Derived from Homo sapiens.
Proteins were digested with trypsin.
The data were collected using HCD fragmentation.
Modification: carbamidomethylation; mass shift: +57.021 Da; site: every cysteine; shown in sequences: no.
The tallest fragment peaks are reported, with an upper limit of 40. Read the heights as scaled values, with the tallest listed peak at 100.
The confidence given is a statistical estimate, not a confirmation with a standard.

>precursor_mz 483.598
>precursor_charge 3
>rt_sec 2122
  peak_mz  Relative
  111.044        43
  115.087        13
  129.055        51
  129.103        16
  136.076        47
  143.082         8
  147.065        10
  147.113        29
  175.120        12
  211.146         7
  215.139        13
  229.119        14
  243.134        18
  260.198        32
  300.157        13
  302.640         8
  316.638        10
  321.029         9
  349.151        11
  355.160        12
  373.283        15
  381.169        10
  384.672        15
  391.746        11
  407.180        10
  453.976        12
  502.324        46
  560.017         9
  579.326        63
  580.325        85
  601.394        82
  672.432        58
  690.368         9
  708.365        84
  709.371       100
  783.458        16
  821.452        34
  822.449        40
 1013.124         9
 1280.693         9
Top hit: QKDYNQAVEILK
Assignment confidence: very high
Calculated mass: 1447.7671 Da
Share of listed intensity explained: 36%
Bond coverage: 6 of 11
Organism: Homo sapiens
Marked peaks:
* 129.103 = y1-18
* 136.076 = imm(Y)
* 147.113 = y1
* 260.198 = y2
* 300.157 = internal AVE
* 316.638 = b5-17^2
* 355.160 = b3-17
* 373.283 = y3
* 391.746 = y7-18^2
* 502.324 = y4
* 601.394 = y5
* 672.432 = y6
* 783.458 = y7-17